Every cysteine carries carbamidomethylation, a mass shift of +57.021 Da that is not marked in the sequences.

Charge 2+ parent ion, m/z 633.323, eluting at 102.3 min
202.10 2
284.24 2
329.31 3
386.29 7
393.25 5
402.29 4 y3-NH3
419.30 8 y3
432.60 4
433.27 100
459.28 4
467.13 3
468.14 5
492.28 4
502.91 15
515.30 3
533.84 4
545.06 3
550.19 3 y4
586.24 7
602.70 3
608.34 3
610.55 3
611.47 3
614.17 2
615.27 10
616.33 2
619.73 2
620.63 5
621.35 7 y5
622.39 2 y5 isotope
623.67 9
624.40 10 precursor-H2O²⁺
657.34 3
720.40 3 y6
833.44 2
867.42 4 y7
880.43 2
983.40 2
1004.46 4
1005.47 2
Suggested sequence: IGDIM(+15.99)VAMFPR
Reliability: good, 90%
PTMs: oxidation on M5 | Molecular formula: C56H92N14O15S2 | Calculated monoisotopic mass: 1264.6308 Da | Matched intensity: 16% | Bond coverage: 5 of 10 | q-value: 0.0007

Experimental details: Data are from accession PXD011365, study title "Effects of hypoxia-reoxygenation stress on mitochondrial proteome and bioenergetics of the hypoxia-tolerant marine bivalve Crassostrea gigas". Sample source (organism): Magallana gigas. Sample details: material: gill mitochondria; extract: phosphoprotein-enriched mitochondrial proteins. The digesting enzyme was trypsin. The fragmentation method was CID. Low-resolution MS/MS; allow 0.5 m/z on fragment masses.